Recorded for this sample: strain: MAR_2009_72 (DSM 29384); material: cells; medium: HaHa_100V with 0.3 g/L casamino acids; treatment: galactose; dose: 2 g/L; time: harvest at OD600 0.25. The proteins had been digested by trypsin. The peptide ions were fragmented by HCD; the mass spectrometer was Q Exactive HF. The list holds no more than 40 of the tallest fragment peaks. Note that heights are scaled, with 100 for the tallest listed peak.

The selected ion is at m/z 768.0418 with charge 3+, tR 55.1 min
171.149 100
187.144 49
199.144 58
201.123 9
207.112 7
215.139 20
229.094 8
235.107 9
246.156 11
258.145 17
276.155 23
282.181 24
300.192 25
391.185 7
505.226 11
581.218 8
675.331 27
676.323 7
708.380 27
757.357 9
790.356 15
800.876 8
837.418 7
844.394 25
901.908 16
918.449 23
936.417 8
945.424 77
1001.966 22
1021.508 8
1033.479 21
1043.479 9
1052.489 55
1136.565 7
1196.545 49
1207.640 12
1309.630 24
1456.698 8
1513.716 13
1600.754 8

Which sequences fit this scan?
VVTLSDSSGFIYDKDGLNDEK
Confidence: 0.99
Next best: none close

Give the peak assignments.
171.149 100 a2
187.144 49 int. TL-CO
199.144 58 b2
201.123 9 int. VT
207.112 7 unknown
215.139 20 int. TL
229.094 8 unknown
235.107 9 unknown
246.156 11 unknown
258.145 17 y2-H2O
276.155 23 y2
282.181 24 b3-H2O
300.192 25 b3
391.185 7 y3
505.226 11 y4
581.218 8 unknown
675.331 27 y6
676.323 7 unknown
708.380 27 unknown
757.357 9 y13^2
790.356 15 y7
800.876 8 y14^2
837.418 7 unknown
844.394 25 y15^2
901.908 16 y16^2
918.449 23 y8
936.417 8 y17-H2O^2
945.424 77 y17^2
1001.966 22 y18^2
1021.508 8 unknown
1033.479 21 y9
1043.479 9 y19-H2O^2
1052.489 55 y19^2
1136.565 7 unknown
1196.545 49 y10
1207.640 12 unknown
1309.630 24 y11
1456.698 8 y12
1513.716 13 y13
1600.754 8 y14

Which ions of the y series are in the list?
y2, y3, y4, y6, y7, y8, y9, y10, y11, y12, y13, y14, y15, y16, y17, y18 and y19.